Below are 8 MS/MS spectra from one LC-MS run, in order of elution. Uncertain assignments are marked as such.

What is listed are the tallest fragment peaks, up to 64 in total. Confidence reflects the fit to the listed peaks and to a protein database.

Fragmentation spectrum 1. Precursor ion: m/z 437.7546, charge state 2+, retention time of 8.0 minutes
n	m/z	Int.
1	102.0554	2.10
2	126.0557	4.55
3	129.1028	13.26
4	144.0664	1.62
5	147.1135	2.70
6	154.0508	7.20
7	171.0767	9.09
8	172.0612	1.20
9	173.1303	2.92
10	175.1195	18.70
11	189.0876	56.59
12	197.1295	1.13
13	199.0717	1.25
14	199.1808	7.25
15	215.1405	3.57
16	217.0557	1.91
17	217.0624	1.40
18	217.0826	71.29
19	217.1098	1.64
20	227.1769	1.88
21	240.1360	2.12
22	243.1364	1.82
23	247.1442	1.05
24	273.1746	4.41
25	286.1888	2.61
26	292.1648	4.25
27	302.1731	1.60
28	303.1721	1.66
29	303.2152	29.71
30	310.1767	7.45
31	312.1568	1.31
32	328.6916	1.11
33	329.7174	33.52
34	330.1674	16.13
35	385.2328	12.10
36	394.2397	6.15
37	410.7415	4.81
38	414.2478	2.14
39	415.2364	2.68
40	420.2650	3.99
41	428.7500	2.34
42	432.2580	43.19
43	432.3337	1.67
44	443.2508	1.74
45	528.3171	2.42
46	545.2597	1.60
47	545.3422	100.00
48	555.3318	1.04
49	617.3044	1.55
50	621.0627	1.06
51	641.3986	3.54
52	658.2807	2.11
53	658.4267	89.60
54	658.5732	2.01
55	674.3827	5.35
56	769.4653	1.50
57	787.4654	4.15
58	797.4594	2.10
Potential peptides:
  SEIIEKR (very likely, 95%)
Monoisotopic mass: 873.4920 Da
Source protein: Uncharacterized protein (SAMN02745219_01300, A0A1M6EVY2)
Residues: 2-8
Peak assignments:
y1: 175.1195
y2: 303.2152
y3: 432.2580
y4: 545.3422
y4²⁺: 273.1746
y5: 658.4267
y5²⁺: 329.7174
y6: 787.4654
y6²⁺: 394.2397
b2: 217.0826
b3: 330.1674
b4: 443.2508
y2-NH3: 286.1888
y3-H2O: 414.2478
y4-NH3: 528.3171
y5-NH3: 641.3986
y6-H2O: 769.4653
y6-H2O²⁺: 385.2328
b2-H2O: 199.0717
b3-H2O: 312.1568
a2: 189.0876
a3: 302.1731
p-H2O²⁺: 428.7500
int(II-CO): 199.1808
int(EI-CO): 215.1405
int(II): 227.1769
int(EI): 243.1364
imm(E): 102.0554

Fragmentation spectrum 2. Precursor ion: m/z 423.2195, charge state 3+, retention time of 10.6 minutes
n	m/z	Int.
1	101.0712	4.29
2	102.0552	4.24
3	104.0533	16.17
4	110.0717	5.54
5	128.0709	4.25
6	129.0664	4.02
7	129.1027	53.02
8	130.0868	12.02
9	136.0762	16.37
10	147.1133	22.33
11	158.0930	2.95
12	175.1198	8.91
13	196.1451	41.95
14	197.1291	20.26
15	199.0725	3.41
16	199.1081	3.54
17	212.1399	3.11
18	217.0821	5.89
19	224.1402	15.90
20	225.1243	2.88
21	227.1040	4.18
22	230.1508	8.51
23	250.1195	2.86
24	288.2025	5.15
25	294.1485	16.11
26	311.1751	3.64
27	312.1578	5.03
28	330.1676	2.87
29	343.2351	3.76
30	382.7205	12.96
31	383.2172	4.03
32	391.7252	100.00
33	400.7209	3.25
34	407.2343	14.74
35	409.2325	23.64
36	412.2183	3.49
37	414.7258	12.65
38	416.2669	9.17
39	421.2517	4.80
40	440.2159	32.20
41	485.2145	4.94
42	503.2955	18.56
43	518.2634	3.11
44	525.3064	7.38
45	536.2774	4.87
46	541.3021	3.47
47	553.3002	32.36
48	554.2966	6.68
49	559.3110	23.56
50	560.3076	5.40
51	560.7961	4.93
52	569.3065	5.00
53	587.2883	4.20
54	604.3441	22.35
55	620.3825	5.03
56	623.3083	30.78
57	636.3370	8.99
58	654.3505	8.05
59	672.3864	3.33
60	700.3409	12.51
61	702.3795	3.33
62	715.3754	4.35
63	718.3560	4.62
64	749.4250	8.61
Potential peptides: unassigned

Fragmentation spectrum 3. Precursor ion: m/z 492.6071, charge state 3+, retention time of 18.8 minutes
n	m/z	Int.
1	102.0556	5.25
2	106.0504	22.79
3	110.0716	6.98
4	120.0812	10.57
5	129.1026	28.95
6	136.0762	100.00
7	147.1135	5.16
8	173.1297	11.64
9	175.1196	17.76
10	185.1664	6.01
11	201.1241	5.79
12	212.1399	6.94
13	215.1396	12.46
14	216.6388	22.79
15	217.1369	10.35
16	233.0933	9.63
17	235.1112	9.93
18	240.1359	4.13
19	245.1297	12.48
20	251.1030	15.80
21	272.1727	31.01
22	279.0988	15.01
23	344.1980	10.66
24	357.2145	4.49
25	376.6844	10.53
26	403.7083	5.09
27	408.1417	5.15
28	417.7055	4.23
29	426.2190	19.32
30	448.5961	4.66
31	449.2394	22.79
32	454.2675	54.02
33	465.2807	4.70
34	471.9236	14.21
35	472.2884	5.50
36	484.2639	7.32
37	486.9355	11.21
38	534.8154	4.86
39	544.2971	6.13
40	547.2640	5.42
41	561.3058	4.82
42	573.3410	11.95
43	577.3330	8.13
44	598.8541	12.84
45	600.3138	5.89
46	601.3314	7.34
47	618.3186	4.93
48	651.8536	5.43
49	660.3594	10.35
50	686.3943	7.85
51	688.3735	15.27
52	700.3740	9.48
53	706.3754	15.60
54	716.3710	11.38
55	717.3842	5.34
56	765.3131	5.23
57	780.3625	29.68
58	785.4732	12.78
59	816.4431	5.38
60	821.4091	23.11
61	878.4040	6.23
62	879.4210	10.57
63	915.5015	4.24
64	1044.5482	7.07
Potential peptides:
  DFQRVIGVETRR (toss-up, 60%)
  anything else (toss-up, 40%)
Peak assignments:
y1: 175.1196
y3²⁺: 216.6388
y4: 561.3058
y8²⁺: 465.2807
y11³⁺: 454.2675
b4: 547.2640
b7: 816.4431
b8: 915.5015
b9: 1044.5482
y6-NH3: 700.3740
y9-NH3²⁺: 534.8154
y10-NH3²⁺: 598.8541
a2: 235.1112
p-NH3³⁺: 486.9355
imm(E): 102.0556
imm(F): 120.0812

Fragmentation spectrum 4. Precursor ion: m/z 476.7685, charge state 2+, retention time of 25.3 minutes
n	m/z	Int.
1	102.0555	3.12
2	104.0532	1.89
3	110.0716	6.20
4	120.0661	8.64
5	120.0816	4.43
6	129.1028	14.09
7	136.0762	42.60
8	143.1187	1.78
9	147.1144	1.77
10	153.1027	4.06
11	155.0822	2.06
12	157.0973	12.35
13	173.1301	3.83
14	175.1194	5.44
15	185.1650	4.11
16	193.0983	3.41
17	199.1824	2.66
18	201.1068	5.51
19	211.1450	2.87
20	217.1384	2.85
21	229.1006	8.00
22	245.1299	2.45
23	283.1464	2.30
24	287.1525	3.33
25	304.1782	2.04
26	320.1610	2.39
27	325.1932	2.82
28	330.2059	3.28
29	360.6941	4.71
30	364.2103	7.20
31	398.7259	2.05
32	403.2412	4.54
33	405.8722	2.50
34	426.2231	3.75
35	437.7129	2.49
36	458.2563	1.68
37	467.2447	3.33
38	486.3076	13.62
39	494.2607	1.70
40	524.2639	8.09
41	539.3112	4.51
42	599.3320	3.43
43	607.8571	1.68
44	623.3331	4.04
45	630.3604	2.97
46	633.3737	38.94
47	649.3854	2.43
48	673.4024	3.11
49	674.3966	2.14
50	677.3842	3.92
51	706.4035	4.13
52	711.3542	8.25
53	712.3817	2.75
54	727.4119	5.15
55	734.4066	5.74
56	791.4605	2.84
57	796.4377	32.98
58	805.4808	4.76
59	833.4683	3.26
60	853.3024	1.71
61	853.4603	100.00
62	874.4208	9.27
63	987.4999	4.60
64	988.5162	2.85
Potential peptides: no reliable match

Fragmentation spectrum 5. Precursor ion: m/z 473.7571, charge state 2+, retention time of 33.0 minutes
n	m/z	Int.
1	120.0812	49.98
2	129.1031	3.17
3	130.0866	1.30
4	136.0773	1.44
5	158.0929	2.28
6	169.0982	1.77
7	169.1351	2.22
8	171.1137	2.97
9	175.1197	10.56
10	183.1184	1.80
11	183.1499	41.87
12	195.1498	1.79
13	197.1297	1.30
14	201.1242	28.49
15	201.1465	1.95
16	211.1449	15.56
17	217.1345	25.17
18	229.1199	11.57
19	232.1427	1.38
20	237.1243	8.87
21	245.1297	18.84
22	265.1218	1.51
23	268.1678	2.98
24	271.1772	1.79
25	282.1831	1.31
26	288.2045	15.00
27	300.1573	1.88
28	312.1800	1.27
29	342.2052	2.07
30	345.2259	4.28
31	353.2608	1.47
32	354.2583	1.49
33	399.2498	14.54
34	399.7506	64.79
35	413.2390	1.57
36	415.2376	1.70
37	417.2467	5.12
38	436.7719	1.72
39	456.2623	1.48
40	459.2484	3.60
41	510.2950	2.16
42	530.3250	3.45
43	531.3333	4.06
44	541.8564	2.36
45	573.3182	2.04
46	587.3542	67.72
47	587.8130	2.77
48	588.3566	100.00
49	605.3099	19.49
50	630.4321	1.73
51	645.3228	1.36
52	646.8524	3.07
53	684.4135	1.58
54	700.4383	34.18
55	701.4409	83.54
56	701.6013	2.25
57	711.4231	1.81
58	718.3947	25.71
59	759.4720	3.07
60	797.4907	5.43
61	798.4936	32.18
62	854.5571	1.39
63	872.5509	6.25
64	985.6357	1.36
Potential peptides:
  DILMELGR (toss-up, 55%)
  anything else (toss-up, 45%)
Peak assignments:
y1: 175.1197
y2: 232.1427
y3: 345.2259
y5: 605.3099
y6: 718.3947
b2: 229.1199
b3: 342.2052
y1-NH3: 158.0929
y4-H2O: 456.2623
a2: 201.1242
Probably co-isolated: FPIGLELR/2 at m/z 472.78, with b2 245.1297, y2 288.2045, b4 415.2376, y3 417.2467, y5 587.3542, y6 700.4383, y7 797.4907

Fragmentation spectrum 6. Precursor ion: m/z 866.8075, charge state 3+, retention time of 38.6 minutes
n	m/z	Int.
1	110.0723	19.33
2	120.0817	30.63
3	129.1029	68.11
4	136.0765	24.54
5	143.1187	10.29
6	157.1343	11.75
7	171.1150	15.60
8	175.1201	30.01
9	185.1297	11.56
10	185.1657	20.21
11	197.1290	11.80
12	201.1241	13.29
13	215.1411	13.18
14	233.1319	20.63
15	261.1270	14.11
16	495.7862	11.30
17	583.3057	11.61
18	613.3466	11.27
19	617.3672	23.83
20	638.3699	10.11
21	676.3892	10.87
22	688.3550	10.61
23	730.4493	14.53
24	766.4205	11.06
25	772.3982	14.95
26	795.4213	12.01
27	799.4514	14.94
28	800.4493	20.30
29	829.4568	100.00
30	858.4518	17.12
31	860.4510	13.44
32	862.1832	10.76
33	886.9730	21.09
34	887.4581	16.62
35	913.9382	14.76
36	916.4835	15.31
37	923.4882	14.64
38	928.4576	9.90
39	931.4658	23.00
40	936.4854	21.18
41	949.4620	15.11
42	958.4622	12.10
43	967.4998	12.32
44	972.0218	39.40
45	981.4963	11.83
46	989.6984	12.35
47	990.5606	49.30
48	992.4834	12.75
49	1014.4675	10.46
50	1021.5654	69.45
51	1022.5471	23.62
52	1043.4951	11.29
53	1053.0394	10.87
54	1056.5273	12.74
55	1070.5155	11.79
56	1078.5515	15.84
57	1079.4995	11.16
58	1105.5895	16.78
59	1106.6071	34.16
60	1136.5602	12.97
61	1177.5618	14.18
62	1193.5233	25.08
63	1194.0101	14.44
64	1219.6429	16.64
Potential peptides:
  GETVGIVAVDPTSPFTGGALLGDRIR (very likely, 90%)
Monoisotopic mass: 2597.3813 Da
Source protein: LAO/AO transport system kinase (SAMN02745219_00931, A0A1M6DIX7)
Residues: 136-161
Peak assignments:
y1: 175.1201
y12²⁺: 638.3699
y16²⁺: 829.4568
y17²⁺: 886.9730
y18²⁺: 936.4854
y19²⁺: 972.0218
y20²⁺: 1021.5654
y22²⁺: 1106.6071
b10-H2O: 923.4882
imm(F): 120.0817

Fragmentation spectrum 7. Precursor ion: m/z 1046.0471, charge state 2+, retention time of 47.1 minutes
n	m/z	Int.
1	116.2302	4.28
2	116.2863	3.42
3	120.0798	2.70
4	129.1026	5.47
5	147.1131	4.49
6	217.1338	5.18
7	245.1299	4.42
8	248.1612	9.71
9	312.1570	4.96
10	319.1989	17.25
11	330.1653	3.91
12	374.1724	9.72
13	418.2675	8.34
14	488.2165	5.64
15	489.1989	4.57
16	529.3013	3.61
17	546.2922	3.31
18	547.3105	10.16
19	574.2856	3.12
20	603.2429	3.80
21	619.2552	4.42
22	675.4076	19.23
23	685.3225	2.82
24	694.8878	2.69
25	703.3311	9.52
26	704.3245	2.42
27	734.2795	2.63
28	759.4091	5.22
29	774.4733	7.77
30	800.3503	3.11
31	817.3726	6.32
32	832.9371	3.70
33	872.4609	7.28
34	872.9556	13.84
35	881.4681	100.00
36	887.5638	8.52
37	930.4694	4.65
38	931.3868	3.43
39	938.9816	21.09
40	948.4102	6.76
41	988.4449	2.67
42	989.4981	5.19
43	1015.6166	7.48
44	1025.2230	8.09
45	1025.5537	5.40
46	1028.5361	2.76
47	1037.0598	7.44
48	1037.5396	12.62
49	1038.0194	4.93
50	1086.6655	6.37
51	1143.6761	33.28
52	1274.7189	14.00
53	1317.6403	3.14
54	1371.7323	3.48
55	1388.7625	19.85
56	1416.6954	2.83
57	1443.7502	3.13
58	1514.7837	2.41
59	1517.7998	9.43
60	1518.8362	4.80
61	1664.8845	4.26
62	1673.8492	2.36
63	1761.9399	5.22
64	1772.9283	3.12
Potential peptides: no confident match

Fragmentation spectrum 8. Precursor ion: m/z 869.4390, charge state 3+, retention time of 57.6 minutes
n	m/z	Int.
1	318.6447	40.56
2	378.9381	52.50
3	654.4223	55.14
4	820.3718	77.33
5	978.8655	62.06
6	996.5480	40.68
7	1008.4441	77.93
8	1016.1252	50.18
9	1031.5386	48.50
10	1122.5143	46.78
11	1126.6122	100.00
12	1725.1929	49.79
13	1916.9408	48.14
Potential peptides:
  KIEVAISAGADAIMDLSTGGDIDGMR (toss-up, 60%)
  anything else (toss-up, 40%)
Peak assignments:
y8: 820.3718
y10: 1008.4441
b6: 654.4223
b12: 1126.6122

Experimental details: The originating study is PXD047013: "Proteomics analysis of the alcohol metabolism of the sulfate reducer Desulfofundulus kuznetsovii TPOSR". The sample is from Desulfofundulus sp. TPOSR. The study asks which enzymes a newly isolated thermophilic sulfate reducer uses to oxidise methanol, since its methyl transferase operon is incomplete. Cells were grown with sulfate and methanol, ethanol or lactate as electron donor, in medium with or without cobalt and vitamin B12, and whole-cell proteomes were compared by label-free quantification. Experimental condition: strain: TPOSR (DSM 110707); genome: GCF_011393055.1; material: cells; treatment: lactate (20 mM) as electron donor; time: mid-exponential phase. The enzyme used for digestion was trypsin. These are HCD spectra acquired on Orbitrap Exploris 480.